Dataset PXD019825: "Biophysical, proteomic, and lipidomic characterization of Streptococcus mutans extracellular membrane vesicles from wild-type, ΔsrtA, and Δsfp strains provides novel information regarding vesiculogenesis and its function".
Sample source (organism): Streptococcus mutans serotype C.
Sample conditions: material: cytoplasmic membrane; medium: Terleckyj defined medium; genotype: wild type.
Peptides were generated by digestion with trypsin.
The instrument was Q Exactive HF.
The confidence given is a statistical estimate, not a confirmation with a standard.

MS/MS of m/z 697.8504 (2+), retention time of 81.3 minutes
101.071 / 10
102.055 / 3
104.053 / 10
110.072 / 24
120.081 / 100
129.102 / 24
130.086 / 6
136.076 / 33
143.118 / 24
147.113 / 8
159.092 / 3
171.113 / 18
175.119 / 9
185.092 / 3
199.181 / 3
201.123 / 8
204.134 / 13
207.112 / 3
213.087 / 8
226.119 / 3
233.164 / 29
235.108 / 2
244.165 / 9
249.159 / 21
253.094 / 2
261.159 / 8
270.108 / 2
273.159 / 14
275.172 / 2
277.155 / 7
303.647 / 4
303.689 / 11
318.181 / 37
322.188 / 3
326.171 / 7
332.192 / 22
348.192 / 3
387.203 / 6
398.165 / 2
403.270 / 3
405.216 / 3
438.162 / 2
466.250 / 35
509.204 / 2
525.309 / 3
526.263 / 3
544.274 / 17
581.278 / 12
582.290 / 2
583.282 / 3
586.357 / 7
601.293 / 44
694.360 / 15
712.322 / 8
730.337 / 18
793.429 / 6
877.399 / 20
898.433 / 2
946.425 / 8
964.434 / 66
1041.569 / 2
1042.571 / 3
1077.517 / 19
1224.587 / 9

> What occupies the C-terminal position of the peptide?
It is lysine (K).

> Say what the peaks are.
147.113 = y1, 204.134 = y2, 275.172 = y3, 332.192 = y4, 544.274 = y6, 601.293 = y7, 730.337 = y8, 877.399 = y9, 964.434 = y10, 1077.517 = y11, 1224.587 = y12, 171.113 = b2, 318.181 = b3, 129.102 = y1-H2O, 130.086 = y1-NH3, 526.263 = y6-H2O, 583.282 = y7-H2O, 712.322 = y8-H2O, 946.425 = y10-H2O, 143.118 = a2, 185.092 = internal-PD-CO, 201.123 = internal-IS, 207.112 = internal-SF-CO, 213.087 = internal-PD, 233.164 = internal-IF-CO, 235.108 = internal-SF, 261.159 = internal-IF, 270.108 = internal-GPD, 348.192 = internal-FIS, 398.165 = internal-PDGAG, 102.055 = E immonium, 120.081 = F immonium

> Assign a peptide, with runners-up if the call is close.
GIFISFEGPDGAGK (prob. 99%)
Probably mixed in: ALHDNFSIKEGLM(ox)TTIHAYTGDQMVLDGPHR [z=5] - 175.119 = y1, 322.188 = b3, 466.250 = y4, 581.278 = y5, 694.360 = y6, 793.429 = y7